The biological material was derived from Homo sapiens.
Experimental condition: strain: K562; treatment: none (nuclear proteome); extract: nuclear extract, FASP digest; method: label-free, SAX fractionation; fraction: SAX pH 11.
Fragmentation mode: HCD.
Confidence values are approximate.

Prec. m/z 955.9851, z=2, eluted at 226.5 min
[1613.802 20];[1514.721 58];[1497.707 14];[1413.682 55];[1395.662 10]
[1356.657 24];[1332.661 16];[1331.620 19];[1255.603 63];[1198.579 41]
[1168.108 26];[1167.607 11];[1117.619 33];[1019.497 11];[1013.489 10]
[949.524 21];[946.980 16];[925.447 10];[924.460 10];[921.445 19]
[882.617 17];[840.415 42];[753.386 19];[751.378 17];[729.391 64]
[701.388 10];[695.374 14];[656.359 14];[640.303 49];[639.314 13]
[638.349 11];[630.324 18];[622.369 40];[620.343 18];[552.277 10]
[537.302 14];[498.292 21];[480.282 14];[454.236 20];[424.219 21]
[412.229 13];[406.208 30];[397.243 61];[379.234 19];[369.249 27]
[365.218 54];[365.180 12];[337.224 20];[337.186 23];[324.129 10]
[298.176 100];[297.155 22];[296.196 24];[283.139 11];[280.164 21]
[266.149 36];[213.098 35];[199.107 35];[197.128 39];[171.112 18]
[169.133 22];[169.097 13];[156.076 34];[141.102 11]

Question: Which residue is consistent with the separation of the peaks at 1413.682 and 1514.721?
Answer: The gap is 101.039, which matches threonine (T), residue mass 101.048.

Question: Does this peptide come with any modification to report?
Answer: Negative.

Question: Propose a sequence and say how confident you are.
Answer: TPVVTGTGPNFSLGELQGH
Conf.: 0.99

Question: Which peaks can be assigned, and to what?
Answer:
156.08: y1
169.13: PV-CO internal
171.11: a2
197.13: PV internal
199.11: b2
213.10: y2
280.16: b3-H2O
296.20: PVV internal
298.18: b3
324.13: y3-NH3
369.25: a4
379.23: b4-H2O
397.24: b4
454.24: y4
480.28: b5-H2O
498.29: b5
537.30: b6-H2O
638.35: b7-H2O
640.30: y6
656.36: b7
695.37: b8-H2O
753.39: y7
840.42: y8
946.98: precursor-H2O^2+
1198.58: y11
1255.60: y12
1356.66: y13
1395.66: y14-H2O
1413.68: y14
1497.71: y15-NH3
1514.72: y15
1613.80: y16